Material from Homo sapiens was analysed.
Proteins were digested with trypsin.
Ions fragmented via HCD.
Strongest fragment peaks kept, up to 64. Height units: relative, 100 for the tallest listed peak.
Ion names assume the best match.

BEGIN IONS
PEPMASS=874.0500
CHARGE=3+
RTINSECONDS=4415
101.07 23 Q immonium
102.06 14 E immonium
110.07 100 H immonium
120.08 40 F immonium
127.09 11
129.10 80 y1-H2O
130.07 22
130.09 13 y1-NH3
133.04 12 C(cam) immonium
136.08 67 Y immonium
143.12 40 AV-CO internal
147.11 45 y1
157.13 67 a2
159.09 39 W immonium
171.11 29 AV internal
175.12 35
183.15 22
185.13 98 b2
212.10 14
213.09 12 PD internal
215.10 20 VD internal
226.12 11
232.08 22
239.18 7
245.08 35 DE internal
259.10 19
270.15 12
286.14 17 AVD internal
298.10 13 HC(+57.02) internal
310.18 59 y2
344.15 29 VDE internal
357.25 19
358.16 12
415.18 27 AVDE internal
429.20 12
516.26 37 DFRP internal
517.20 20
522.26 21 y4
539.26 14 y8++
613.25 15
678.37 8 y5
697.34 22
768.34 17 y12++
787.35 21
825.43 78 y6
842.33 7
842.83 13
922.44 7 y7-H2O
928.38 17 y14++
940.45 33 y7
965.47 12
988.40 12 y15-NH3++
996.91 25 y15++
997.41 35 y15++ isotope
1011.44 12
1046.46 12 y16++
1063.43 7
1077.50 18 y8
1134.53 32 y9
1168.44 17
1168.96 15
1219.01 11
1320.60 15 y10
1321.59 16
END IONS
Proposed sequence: IAVDEVHC(+57.02)C(+57.02)SQWGHDFRPDYK isolated at M+1
Estimated probability: 65%
Other candidates: IAVDEVHC(+57.02)C(+57.02)SQ(+0.98)WGHDFRPDYK, 25%
A deamidated peptide is hard to tell from a heavier isotope of the unmodified one.
Source protein: ATP-dependent DNA helicase Q1 (RECQL, P46063)
Residues: 216-236
Measured neutral mass: 2619.128 Da (M+1 peak)